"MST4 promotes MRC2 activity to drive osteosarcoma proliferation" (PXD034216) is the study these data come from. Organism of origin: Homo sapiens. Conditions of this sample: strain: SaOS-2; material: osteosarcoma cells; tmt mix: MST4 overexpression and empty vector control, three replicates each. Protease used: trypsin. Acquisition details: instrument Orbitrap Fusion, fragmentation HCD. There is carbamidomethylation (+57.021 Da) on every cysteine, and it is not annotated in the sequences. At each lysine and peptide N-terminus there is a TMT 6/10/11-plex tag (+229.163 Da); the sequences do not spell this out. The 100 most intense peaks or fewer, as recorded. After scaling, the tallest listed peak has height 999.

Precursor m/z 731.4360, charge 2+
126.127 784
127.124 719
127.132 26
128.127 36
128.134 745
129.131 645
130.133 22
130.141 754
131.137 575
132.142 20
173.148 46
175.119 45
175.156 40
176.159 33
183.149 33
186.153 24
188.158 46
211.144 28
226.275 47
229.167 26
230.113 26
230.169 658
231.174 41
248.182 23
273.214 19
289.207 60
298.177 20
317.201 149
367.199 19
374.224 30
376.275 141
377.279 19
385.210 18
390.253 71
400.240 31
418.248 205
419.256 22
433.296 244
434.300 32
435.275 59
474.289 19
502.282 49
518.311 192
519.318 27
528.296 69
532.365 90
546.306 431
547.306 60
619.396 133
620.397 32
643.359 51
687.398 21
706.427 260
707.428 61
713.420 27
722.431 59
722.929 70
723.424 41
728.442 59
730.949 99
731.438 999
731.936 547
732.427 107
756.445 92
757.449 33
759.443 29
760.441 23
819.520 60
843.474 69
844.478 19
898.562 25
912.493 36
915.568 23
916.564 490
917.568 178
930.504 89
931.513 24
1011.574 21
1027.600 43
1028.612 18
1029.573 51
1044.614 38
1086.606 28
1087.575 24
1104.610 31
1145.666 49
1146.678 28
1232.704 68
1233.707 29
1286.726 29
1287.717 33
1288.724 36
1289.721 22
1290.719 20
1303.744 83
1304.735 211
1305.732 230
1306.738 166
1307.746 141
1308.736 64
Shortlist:
- STQPISSVGK (99%)
PTMs: only the fixed ones
Chemical formula: C58[13C]8H114N14[15N]2O20
Calculated mass: 1460.8604 Da
Intensity explained: 82%
Marked peaks: 126.127 reporter | 127.124 reporter | 127.132 reporter | 128.127 reporter | 128.134 reporter | 129.131 reporter | 130.133 reporter | 130.141 reporter | 131.137 reporter | 132.142 reporter iso1 | 183.149 internal PI-CO | 211.144 internal PI | 230.113 internal TQ | 230.169 tag ion | 231.174 tag ion iso1 | 289.207 a1 | 298.177 internal PIS | 317.201 b1 | 376.275 y1 | 377.279 y1 iso1 | 385.210 internal PISS | 390.253 a2 | 400.240 b2-H2O | 418.248 b2 | 419.256 b2 iso1 | 433.296 y2 | 434.300 y2 iso1 | 518.311 a3 | 519.318 a3 iso1 | 528.296 b3-H2O | 532.365 y3 | 546.306 b3 | 547.306 b3 iso1 | 619.396 y4 | 620.397 y4 iso1 | 643.359 b4 | 706.427 y5 | 707.428 y5 iso1 | 722.431 p-H2O^2 | 722.929 p-NH3^2 | 723.424 p-NH3^2 iso1 | 731.438 p^2 | 731.936 p^2 iso1 | 756.445 b5 | 757.449 b5 iso1 | 843.474 b6 | 844.478 b6 iso1 | 912.493 b7-H2O | 916.564 y7 | 917.568 y7 iso1 | 930.504 b7 | 931.513 b7 iso1 | 1027.600 y8-NH3 | 1028.612 y8-NH3 iso1 | 1029.573 b8 | 1044.614 y8 | 1145.666 y9 | 1146.678 y9 iso1